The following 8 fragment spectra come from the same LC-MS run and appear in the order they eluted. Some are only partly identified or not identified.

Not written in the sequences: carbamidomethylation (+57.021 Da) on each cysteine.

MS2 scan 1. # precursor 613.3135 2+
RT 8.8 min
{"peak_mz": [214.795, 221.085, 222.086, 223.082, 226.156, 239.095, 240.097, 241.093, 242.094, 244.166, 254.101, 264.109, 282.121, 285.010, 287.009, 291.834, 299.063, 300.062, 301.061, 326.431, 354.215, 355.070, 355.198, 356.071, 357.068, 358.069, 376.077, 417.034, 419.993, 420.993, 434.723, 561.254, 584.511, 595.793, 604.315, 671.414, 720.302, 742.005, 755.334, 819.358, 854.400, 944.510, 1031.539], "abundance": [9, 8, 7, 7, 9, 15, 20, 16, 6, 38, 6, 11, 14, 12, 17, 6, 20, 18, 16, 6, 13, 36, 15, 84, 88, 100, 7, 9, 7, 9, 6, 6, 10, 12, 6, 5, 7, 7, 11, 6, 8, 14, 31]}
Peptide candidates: {"GHSASDK(lac)VQPK": "highly likely, 90%"}
Elemental formula: C51H84N16O19
Monoisotopic mass: 1224.6099 Da
Intensity explained: 23%
Precursor neutral mass: 1224.612 Da
Explained peaks: 226.156 [y2-18]; 244.166 [y2]; 264.109 [b3-18]; 282.121 [b3]; 354.215 [y3-18]; 355.198 [y3-17]; 604.315 [parent-18^2+]; 671.414 [y5]; 755.334 [b7]; 854.400 [b8]; 944.510 [y8]; 1031.539 [y9]

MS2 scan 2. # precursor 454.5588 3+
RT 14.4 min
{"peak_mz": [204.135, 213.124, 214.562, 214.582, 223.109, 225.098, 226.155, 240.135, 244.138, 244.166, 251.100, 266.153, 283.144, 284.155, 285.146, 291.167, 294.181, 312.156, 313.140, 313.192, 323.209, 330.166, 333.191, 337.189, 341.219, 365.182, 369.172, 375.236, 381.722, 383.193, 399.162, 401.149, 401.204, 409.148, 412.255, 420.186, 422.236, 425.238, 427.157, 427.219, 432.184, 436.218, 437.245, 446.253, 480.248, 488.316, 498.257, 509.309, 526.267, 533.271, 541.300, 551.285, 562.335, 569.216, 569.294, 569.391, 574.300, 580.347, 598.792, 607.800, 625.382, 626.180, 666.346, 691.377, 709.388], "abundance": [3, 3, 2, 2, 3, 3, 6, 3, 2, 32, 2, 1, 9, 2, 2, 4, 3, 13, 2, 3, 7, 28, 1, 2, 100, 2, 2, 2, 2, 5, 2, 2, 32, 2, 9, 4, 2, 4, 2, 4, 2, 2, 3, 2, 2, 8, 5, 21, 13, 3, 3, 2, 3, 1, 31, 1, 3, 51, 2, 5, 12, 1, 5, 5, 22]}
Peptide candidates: {"FYSDSHHLK(lac)R": "about even, 40%"}
Precursor neutral mass: 1360.655 Da
Explained peaks: 283.144 [a2]; 313.192 [y4^2+]; 375.236 [y2]; 381.722 [y5^2+]; 425.238 [y6^2+]; 488.316 [y3]; 526.267 [y8^2+]; 598.792 [y9-18^2+]; 607.800 [y9^2+]; 625.382 [y4]

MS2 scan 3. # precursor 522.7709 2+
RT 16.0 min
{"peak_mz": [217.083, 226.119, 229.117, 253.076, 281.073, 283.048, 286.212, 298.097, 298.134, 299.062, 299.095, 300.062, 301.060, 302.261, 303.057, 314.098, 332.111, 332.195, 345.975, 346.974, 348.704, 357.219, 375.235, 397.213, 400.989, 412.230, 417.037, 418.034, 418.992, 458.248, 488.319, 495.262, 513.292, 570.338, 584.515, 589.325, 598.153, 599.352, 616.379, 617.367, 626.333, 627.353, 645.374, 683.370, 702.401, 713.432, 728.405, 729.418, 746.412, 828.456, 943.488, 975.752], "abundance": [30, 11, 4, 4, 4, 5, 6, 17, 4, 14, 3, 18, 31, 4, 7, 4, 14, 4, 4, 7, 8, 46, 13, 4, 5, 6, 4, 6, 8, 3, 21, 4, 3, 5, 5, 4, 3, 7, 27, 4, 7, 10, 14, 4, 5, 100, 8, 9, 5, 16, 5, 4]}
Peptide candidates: {"TDDPQLK(lac)R": "highly likely, 90%"}
Elemental formula: C43H73N13O17
Monoisotopic mass: 1043.5247 Da
Intensity explained: 53%
Precursor neutral mass: 1043.527 Da
Explained peaks: 217.083 [b2]; 226.119 [int(PQ)]; 314.098 [b3-18]; 332.111 [b3]; 348.704 [y5-17^2+]; 357.219 [y5^2+]; 375.235 [y2]; 488.319 [y3]; 599.352 [y4-17]; 616.379 [y4]; 713.432 [y5]; 828.456 [y6]; 943.488 [y7]

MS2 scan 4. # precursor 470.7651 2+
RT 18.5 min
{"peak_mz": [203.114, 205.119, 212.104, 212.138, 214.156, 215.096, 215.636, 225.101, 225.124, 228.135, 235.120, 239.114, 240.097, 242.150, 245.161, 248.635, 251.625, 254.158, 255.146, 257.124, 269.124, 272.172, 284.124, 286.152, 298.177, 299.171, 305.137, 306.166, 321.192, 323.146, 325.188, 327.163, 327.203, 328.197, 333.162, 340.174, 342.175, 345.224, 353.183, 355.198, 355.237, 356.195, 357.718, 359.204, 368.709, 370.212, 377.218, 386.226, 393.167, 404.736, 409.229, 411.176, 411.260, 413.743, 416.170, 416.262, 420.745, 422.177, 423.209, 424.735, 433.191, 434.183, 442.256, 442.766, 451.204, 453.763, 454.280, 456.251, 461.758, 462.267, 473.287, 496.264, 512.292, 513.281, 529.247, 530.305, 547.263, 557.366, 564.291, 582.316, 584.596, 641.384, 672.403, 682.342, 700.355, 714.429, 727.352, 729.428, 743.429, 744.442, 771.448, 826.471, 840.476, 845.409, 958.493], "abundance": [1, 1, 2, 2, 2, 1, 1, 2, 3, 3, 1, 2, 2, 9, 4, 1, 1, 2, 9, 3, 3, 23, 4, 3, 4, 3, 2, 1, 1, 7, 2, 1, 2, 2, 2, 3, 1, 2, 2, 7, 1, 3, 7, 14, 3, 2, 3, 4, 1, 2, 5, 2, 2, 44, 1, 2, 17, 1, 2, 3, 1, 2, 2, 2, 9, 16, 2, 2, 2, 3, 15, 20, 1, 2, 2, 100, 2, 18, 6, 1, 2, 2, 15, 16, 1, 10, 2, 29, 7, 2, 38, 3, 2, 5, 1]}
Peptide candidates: {"GGPGK(lac)LSPR": "more likely than not, 75%"}
Precursor neutral mass: 939.516 Da
Explained peaks: 212.104 [b3]; 228.135 [y4-17^2+]; 235.120 [b5^2+]; 255.146 [y2-17]; 269.124 [b4]; 272.172 [y2]; 298.177 [int(LSP)]; 328.197 [y5-17^2+]; 342.175 [y3-17]; 355.198 [int(PGK(lac))]; 359.204 [y3]; 404.736 [y7-18^2+]; 413.743 [y7^2+]; 442.256 [y8^2+]; 454.280 [y4-18]; 461.758 [parent-18^2+]; 582.316 [b6]; 672.403 [y5]; 729.428 [y6]; 826.471 [y7]

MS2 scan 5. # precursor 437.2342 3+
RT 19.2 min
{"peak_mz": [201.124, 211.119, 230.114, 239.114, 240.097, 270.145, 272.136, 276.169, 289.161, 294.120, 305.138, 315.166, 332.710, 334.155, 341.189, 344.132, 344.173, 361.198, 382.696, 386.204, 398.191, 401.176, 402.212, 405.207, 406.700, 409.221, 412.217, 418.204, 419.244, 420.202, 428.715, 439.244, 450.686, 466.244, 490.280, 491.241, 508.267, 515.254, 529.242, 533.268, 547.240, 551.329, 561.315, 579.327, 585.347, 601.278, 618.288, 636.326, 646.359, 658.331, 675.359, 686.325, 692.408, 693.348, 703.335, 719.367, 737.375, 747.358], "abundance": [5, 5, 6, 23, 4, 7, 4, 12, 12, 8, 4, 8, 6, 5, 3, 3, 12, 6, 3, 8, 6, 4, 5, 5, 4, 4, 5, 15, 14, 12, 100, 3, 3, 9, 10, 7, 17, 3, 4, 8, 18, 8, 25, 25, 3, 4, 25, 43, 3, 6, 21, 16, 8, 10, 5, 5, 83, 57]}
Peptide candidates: {"K(lac)AHGLLAEENR": "more likely than not, 75%"}
Precursor neutral mass: 1308.681 Da
Explained peaks: 272.136 [y2-17]; 289.161 [y2]; 401.176 [y3-17]; 409.221 [b3]; 418.204 [y3]; 466.244 [b4]; 529.242 [y4-18]; 547.240 [y4]; 551.329 [a5]; 561.315 [b5-18]; 579.327 [b5]; 618.288 [y5]; 692.408 [b6]

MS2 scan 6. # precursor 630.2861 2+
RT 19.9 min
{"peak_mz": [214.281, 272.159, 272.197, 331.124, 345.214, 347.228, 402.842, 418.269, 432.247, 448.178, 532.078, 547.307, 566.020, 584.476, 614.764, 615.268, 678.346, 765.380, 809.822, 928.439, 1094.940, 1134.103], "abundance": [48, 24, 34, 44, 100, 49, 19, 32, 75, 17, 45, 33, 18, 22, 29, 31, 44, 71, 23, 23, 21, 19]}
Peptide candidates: {"GSADYSMEAK(lac)K picked at isotope +1": "more likely than not, 70%"}
Precursor neutral mass: 1258.558 Da (M+1 peak)
Explained peaks: 331.124 [b4]; 347.228 [y2]; 418.269 [y3]; 547.307 [y4]; 678.346 [y5]; 765.380 [y6]; 928.439 [y7]

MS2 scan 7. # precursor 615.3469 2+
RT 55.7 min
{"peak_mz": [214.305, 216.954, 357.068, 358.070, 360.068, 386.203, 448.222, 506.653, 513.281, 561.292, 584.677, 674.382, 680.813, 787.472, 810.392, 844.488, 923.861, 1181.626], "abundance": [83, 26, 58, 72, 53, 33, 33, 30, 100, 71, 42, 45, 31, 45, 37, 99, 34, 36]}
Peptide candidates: {"GEAKGIIK(lac)EGR": "about even, 40%"}
Precursor neutral mass: 1228.679 Da
Explained peaks: 386.203 [b4]; 674.382 [y5]; 787.472 [y6]; 844.488 [y7]

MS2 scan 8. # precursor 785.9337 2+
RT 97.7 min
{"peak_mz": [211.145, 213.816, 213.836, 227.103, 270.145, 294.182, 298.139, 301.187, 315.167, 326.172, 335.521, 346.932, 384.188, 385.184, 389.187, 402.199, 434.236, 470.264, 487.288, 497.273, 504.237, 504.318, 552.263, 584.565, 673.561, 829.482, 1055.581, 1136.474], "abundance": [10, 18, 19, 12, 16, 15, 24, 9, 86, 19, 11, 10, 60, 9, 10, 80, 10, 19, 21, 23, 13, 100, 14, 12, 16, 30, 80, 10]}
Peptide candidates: {"K(lac)NSIPEPIDPLFK picked at isotope +1": "highly likely, 90%"}
Elemental formula: C73H116N16O22
Monoisotopic mass: 1568.8450 Da
Intensity explained: 76%
Precursor neutral mass: 1569.853 Da (M+1 peak)
Explained peaks: 211.145 [int(IP)]; 227.103 [int(PE)]; 294.182 [y2]; 298.139 [b2-17]; 315.167 [b2]; 326.172 [int(PID)]; 384.188 [b3-18]; 402.199 [b3]; 487.288 [y4-17]; 497.273 [b4-18]; 504.318 [y4]; 552.263 [int(PEPID)]; 829.482 [y7]; 1055.581 [y9]

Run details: The sample was prepared from Homo sapiens. HepG2 cell lysates were digested in solution with trypsin. Peptides were enriched with pan anti-Kla or pan anti-Kac antibody beads in NETN buffer, eluted with 0.1% TFA, and analysed label-free on a Q Exactive HF. Sample conditions: strain: HepG2; material: cells; health: hepatoblastoma; genotype: SIRT1 knockout; extract: lysine lactylation peptide enrichment (pan anti-Kla). The proteins were cleaved with trypsin. Instrument used: Q Exactive HF. Fragmentation used: HCD.